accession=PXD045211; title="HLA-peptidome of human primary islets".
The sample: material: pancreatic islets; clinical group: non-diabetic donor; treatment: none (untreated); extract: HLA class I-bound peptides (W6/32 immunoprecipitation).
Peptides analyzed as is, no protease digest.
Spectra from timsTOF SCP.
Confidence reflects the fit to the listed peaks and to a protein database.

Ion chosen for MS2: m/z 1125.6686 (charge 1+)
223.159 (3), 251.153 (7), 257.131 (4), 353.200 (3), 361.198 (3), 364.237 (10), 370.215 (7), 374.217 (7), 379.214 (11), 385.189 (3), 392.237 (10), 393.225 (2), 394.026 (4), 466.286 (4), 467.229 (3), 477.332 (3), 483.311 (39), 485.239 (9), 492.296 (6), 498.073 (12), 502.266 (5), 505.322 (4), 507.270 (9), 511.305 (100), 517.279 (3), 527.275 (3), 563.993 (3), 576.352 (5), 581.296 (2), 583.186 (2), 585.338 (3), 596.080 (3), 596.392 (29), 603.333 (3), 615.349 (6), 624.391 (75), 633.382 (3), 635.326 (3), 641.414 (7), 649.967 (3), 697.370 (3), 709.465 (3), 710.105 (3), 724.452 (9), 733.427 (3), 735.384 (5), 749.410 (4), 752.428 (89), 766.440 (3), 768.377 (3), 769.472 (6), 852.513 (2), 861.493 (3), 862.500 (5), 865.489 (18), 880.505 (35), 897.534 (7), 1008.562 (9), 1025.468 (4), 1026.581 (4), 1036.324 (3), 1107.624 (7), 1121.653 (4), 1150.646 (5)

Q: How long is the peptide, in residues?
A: It has 9 residues.

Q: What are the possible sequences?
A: FLLHIQQQV
Conf.: 90%
Runners-up: none in contention

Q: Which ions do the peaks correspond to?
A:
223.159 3 LH-CO internal
251.153 7 LH internal
257.131 4 ?
353.200 3 ?
361.198 3 ?
364.237 10 LLH internal
370.215 7 IQQ internal
374.217 7 ?
379.214 11 HIQ internal
385.189 3 QQQ internal
392.237 10 ?
393.225 2 ?
394.026 4 ?
466.286 4 ?
467.229 3 ?
477.332 3 ?
483.311 39 a4
485.239 9 y4-NH3
492.296 6 LHIQ internal
498.073 12 ?
502.266 5 y4
505.322 4 ?
507.270 9 HIQQ internal
511.305 100 b4
517.279 3 ?
527.275 3 ?
563.993 3 ?
576.352 5 ?
581.296 2 ?
583.186 2 ?
585.338 3 ?
596.080 3 ?
596.392 29 a5
603.333 3 ?
615.349 6 y5
624.391 75 b5
633.382 3 ?
635.326 3 ?
641.414 7 ?
649.967 3 ?
697.370 3 ?
709.465 3 ?
710.105 3 ?
724.452 9 ?
733.427 3 ?
735.384 5 y6-NH3
749.410 4 ?
752.428 89 ?
766.440 3 ?
768.377 3 ?
769.472 6 ?
852.513 2 a7
861.493 3 ?
862.500 5 b7-H2O
865.489 18 y7
880.505 35 b7
897.534 7 ?
1008.562 9 b8
1025.468 4 ?
1026.581 4 ?
1036.324 3 ?
1107.624 7 p-H2O
1121.653 4 ?
1150.646 5 ?

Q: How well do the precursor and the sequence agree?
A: The computed m/z is 1125.6415; the error is therefore +24.1 ppm.

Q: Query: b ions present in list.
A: b4, b5, b7 and b8.

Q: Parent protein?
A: Protein transport protein Sec24A (SEC24A, O95486), residues 1083 to 1091.

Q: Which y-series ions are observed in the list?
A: y4, y5 and y7.